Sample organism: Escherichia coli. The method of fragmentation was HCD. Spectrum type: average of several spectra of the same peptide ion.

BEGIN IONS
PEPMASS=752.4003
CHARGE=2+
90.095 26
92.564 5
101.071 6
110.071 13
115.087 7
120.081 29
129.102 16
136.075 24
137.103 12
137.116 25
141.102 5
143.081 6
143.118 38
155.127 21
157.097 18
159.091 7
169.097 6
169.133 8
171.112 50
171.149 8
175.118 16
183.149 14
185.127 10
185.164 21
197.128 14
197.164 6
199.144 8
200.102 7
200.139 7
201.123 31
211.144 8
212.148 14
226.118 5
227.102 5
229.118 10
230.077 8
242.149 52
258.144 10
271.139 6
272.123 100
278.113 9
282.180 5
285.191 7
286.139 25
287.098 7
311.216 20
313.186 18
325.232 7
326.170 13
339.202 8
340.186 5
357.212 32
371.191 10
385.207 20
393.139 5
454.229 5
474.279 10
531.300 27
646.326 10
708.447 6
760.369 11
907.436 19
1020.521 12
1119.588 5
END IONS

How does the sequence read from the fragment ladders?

Precursor neutral mass is 1502.786 Da (m/z 752.4003, charge state 2+).

Series: y; read from: C-terminus; start: water plus a proton (19.018):
y1 155.127: +136.109 = K(+8.01)
y? 311.216: +156.089 = a gap, perhaps R, or G + V
y? 474.279: +163.063 = Y
y? 531.300: +57.021 = G
y? 646.326: +115.026 = D
y? 760.369: +114.043 = N
y? 907.436: +147.067 = F
y? 1020.521: +113.085 = L/I
y? 1119.588: +99.067 = V
Gap between the last y ion and the whole peptide (MH+): 384.21 = a gap, not read here

Reading the b ions from the N-terminus, with a proton (1.007) as the start:
b? 157.097: +156.090 = a gap, perhaps R, or G + V
b? 272.123: +115.026 = D
b? 385.207: +113.084 = L/I

Combined: [156.090 Da]DLVLFNDGY[156.089 Da]K[Label:13C(6)15N(2)]. These steps give only the mass of each gap. I and L are not distinguished.

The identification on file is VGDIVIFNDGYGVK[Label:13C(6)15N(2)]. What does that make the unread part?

The gap of 156.090 is VG, calculated 156.090.
The gap of 156.089 is GV, calculated 156.090.
Its calculated mass is 1502.786 Da, and the precursor gives 1502.786.

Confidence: 99%
What each peak is:
m/z 155.127: y1+
m/z 311.216: y3+
m/z 474.279: y4+
m/z 531.300: y5+
m/z 646.326: y6+
m/z 760.369: y7+
m/z 907.436: y8+
m/z 1020.521: y9+
m/z 1119.588: y10+
m/z 157.097: b2+
m/z 272.123: b3+
m/z 385.207: b4+
m/z 137.116: y1-H2O+
m/z 129.102: a2+
m/z 357.212: a4+
m/z 278.113: int. GYG
m/z 286.139: int. GDI
m/z 287.098: int. NDG
m/z 393.139: int. DGYG
m/z 120.081: immonium F
m/z 136.075: immonium Y